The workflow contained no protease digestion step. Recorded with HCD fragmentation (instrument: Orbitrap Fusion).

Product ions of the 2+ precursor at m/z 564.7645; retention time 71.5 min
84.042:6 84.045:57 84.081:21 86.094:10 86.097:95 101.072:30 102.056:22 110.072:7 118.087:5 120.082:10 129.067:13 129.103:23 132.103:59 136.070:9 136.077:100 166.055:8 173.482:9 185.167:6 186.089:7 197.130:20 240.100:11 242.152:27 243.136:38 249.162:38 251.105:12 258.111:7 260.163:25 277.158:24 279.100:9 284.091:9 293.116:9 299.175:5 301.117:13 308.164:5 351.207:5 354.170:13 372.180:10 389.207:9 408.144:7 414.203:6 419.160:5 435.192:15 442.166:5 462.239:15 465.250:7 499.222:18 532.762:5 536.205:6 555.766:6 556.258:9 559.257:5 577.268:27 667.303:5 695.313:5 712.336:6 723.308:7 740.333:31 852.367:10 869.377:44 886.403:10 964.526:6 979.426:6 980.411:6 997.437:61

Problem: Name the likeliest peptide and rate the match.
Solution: YLGQDYEQL 99%

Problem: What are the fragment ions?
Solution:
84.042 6 unknown
84.045 57 immonium E-H2O
84.081 21 unknown
86.094 10 unknown
86.097 95 immonium L/I
101.072 30 immonium Q
102.056 22 immonium E
110.072 7 unknown
118.087 5 unknown
120.082 10 unknown
129.067 13 unknown
129.103 23 unknown
132.103 59 y1
136.070 9 unknown
136.077 100 immonium Y
166.055 8 unknown
173.482 9 unknown
185.167 6 unknown
186.089 7 internal-GQ
197.130 20 unknown
240.100 11 internal-EQ-H2O
242.152 27 y2-H2O
243.136 38 y2-NH3
249.162 38 a2
251.105 12 internal-DY-CO
258.111 7 internal-EQ
260.163 25 y2
277.158 24 b2
279.100 9 internal-DY
284.091 9 unknown
293.116 9 internal-YE
299.175 5 internal-LGQ
301.117 13 internal-GQD
308.164 5 unknown
351.207 5 unknown
354.170 13 unknown
372.180 10 y3-NH3
389.207 9 y3
408.144 7 internal-DYE
414.203 6 internal-LGQD
419.160 5 unknown
435.192 15 unknown
442.166 5 unknown
462.239 15 b4
465.250 7 unknown
499.222 18 unknown
532.762 5 unknown
536.205 6 internal-QDYE
555.766 6 precursor-H2O^2
556.258 9 precursor-NH3^2
559.257 5 b5-H2O
577.268 27 b5
667.303 5 y5
695.313 5 unknown
712.336 6 a6
723.308 7 b6-NH3
740.333 31 b6
852.367 10 unknown
869.377 44 b7
886.403 10 unknown
964.526 6 unknown
979.426 6 b8-H2O
980.411 6 b8-NH3
997.437 61 b8

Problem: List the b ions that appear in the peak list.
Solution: b2, b4, b5, b6, b7 and b8.